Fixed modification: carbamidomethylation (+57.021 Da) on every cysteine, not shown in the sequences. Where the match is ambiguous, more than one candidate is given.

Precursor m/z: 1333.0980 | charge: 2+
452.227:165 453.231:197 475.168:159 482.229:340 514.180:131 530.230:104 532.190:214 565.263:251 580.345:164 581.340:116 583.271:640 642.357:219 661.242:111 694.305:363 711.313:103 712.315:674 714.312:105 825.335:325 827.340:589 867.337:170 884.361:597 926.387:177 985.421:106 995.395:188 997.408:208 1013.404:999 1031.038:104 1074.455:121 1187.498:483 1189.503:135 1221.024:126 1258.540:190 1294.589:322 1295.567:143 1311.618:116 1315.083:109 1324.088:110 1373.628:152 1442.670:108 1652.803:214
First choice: (pyro)-QLQETEDGEPLALANFTDEEGYGR
Confidence in the match: 0.99
Modified residues: cyclisation to pyroglutamate on the N-terminus; Monoisotopic mass: 2664.1827 Da; Error: -0.5 ppm; Explained intensity: 75%; Bonds covered: 14 of 23; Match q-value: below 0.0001; Residues whose order the peaks leave open: Q1-L2, Q3-E4, P10-L11, N15-F16, D18-E20, G21-R24
Marked peaks:
- 452.227: y4
- 475.168: int ETED
- 482.229: b4
- 565.263: b5-H2O
- 580.345: int PLALAN
- 583.271: b5
- 694.305: b6-H2O
- 712.315: b6
- 825.335: y7
- 827.340: b7
- 867.337: b8-NH3
- 884.361: b8
- 926.387: y8
- 995.395: b9-H2O
- 1013.404: b9
- 1187.498: y10
- 1221.024: y22++
- 1258.540: y11
- 1294.589: b12
- 1324.088: parent-H2O++
- 1442.670: y13
- 1652.803: y15

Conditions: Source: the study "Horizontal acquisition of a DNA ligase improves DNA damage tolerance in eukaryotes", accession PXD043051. Sample organism: Adineta vaga. The sample: material: whole animal soluble protein extract. Protease for the digest: trypsin. Mass spectrometer: timsTOF Pro.